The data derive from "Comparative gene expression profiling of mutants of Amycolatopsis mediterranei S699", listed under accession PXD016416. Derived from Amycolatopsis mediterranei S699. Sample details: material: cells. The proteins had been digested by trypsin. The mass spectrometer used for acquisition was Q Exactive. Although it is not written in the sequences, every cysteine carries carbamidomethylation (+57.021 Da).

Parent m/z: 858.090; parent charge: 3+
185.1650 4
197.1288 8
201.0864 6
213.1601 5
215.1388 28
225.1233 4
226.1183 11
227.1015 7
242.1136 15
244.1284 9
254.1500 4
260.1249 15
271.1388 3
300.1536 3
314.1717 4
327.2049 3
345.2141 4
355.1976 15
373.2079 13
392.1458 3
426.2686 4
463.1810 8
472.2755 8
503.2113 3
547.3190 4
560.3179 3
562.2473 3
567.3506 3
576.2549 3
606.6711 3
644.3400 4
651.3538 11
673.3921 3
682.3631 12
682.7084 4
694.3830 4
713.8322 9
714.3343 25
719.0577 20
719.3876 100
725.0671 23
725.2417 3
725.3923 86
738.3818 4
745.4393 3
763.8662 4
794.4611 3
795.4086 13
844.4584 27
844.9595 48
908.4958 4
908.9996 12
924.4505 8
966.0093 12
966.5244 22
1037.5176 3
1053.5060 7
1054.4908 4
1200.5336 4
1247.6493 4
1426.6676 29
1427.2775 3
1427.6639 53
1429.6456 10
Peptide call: TGTLVLAEFDVPEFEEGSPEHLR
Certainty: 0.90
Modified residues: none
Elemental formula: C115H174N28O39
Calculated mass: 2571.2493 Da
Bond coverage: 9 of 22
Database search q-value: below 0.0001
Organism: Amycolatopsis mediterranei
Precursor neutral mass: 2571.248 Da
Stretches of unproven order: T1-T3, L6-V11, P12-F14, P19-R23
What each peak is: {"y12": 1426.6676, "b3": 260.1249, "b4-H2O": 355.1976, "b3-H2O": 242.1136, "y7": 795.4086, "b4": 373.2079, "y5": 651.3538, "y12^2": 713.8322, "y8": 924.4505, "b5": 472.2755, "y9": 1053.5060, "a4": 345.2141, "y6": 738.3818, "b6-H2O": 567.3506}